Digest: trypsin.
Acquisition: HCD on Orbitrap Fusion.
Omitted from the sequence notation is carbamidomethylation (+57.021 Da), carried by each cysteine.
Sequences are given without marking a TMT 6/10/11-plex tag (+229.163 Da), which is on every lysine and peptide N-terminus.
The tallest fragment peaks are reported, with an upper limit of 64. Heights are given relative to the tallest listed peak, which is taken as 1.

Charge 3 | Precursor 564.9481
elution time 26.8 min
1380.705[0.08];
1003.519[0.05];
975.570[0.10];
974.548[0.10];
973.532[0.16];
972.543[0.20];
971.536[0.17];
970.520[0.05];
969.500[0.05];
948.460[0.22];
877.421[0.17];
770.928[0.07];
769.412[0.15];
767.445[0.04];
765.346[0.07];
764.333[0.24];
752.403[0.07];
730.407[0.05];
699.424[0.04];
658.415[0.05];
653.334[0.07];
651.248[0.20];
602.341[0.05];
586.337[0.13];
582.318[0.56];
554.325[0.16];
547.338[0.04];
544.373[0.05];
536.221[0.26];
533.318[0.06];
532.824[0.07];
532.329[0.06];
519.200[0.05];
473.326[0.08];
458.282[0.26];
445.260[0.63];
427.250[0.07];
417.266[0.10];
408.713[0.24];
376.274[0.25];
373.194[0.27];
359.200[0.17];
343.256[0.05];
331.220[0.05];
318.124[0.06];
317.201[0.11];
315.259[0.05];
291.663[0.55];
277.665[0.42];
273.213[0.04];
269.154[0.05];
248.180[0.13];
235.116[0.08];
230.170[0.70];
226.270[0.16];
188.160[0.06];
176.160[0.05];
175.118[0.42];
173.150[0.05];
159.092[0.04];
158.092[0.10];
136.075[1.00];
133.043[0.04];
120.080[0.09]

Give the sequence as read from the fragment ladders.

Converting the precursor at m/z 564.9481 (3+) to neutral mass gives 1691.822 Da.

Reading the y ions from the C-terminus, with water plus a proton (19.018) as the start:
y1 175.118: +156.100 = R
y(n) 536.221: +361.103 = unidentified residues
y(n) 651.248: +115.027 = D
y(n) 764.333: +113.085 = L/I
y(n) 877.421: +113.088 = L/I
y(n) 948.460: +71.039 = A
Step from the last y ion to MH+: 744.37 = unidentified residues

b ladder (N-terminus first), start = proton (1.007):
b1 317.201: +316.194 = S with the terminal +229.16
b2 445.260: +128.059 = Q
b3 582.318: +137.058 = H

The complement of y 948.460 lies 163.06 from b 582.318: Y

These singly charged ions give only part of the sequence: SQHYALLD<gap 361.103>R. I and L are not distinguished.

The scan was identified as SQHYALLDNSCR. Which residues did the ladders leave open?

NSC(+57.02) weighs 361.106, for the gap of 361.103.
Total: 1691.825 Da calculated, 1691.822 Da from the precursor.

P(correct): 99%
Ion assignments: 133.043 imm C(cam), 136.075 imm Y, 158.092 y1-NH3, 175.118 y1, 230.170 tag ion, 291.663 b3^2+, 317.201 b1, 318.124 y2-NH3, 373.194 b4^2+, 408.713 b5^2+, 417.266 a2, 427.250 b2-H2O, 445.260 b2, 519.200 y4-NH3, 536.221 y4, 554.325 a3, 582.318 b3, 651.248 y5, 764.333 y6, 877.421 y7, 948.460 y8